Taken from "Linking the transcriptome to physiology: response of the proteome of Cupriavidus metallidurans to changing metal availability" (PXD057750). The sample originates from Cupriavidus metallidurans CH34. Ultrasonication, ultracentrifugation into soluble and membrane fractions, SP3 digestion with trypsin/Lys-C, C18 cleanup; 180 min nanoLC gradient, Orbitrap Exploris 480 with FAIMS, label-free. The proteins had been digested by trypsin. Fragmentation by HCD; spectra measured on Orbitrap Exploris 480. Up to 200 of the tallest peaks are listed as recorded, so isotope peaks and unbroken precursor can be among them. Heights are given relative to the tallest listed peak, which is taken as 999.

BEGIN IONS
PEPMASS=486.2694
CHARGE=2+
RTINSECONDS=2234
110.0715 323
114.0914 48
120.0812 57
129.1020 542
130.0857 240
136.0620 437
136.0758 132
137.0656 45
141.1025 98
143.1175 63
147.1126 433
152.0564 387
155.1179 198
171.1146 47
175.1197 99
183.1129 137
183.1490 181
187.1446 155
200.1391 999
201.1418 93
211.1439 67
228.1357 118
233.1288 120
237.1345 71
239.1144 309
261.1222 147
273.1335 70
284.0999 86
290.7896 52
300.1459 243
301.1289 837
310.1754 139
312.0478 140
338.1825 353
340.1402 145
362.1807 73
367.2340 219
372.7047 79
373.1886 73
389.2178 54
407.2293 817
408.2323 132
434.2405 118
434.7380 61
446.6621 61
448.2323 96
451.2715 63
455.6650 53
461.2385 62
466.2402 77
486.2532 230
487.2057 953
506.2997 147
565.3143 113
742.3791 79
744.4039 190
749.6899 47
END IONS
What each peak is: y1 at 147.1126, y2 at 310.1754, y3 at 407.2293, y4 at 506.2997, y6 at 744.4039, y6++ at 372.7047, b2 at 228.1357, b4 at 466.2402, b5 at 565.3143, y1-H2O at 129.1020, y1-NH3 at 130.0857, y3-H2O at 389.2178, b4-H2O at 448.2323, a2 at 200.1391, int. THV at 338.1825, H immonium at 110.0715, Y immonium at 136.0758, a2 M+1 at 201.1418, y3 M+1 at 408.2323
Ranking:
* NLTHVPYK - 0.90
* NITHVPYK - 0.05
Mass alone cannot separate the I and L versions.
PTMs: none | Calculated monoisotopic mass: 970.5236 Da | Error: +0.6 ppm | Share of listed intensity explained: 44% | Measured neutral mass: 970.524 Da | Stretches of unproven order: N1-L2, T3-H4